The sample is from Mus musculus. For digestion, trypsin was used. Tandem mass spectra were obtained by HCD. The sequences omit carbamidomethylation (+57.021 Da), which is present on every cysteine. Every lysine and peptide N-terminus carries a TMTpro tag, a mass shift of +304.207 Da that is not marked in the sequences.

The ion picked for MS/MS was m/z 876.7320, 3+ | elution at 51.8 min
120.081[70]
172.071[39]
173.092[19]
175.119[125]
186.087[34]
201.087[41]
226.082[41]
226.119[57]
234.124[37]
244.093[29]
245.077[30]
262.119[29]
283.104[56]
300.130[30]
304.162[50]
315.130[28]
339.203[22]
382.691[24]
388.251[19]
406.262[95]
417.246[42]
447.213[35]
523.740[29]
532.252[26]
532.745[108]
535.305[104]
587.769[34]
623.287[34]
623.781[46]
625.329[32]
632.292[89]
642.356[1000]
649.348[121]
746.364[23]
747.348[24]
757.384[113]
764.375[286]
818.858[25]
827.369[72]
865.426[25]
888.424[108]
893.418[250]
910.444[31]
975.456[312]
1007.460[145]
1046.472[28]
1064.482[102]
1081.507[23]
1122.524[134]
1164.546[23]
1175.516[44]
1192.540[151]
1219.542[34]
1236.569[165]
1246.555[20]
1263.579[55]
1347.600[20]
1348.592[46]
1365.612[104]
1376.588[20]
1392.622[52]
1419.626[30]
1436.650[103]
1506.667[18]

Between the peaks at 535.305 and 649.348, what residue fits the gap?
It works out to 114.043, which fits asparagine (N) (residue mass 114.043).

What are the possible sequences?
{"TENDENGQAENFSMDPQLER": "99%"}

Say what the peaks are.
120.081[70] imm(F)
172.071[39] int NG
173.092[19] int AE-28
175.119[125] y1
186.087[34] int GQ
201.087[41] int AE
226.082[41] int EN-18
226.119[57] int PQ
234.124[37] int NF-28
244.093[29] int EN
245.077[30] int DE
262.119[29] int NF
283.104[56] none
300.130[30] int NGQ
304.162[50] y2
315.130[28] int AEN
339.203[22] int PQL
382.691[24] none
388.251[19] none
406.262[95] b1
417.246[42] y3
447.213[35] none
523.740[29] none
532.252[26] none
532.745[108] none
535.305[104] b2
587.769[34] none
623.287[34] none
623.781[46] none
625.329[32] y5-17
632.292[89] none
642.356[1000] y5
649.348[121] b3
746.364[23] b4-18
747.348[24] b4-17
757.384[113] y6
764.375[286] b4
818.858[25] none
827.369[72] none
865.426[25] a5
888.424[108] y7
893.418[250] b5
910.444[31] none
975.456[312] y8
1007.460[145] b6
1046.472[28] b7-18
1064.482[102] b7
1081.507[23] none
1122.524[134] y9
1164.546[23] a8
1175.516[44] b8-17
1192.540[151] b8
1219.542[34] y10-17
1236.569[165] y10
1246.555[20] b9-17
1263.579[55] b9
1347.600[20] y11-18
1348.592[46] y11-17
1365.612[104] y11
1376.588[20] none
1392.622[52] b10
1419.626[30] y12-17
1436.650[103] y12
1506.667[18] b11

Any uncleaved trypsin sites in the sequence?
No.

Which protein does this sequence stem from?
Dynamin-3 (Dnm3, Q8BZ98), residues 632 to 651.

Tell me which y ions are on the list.
y1, y2, y3, y5, y6, y7, y8, y9, y10, y11 and y12.

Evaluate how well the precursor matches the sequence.
The m/z should be 876.7316 in theory, so the error is +0.4 ppm.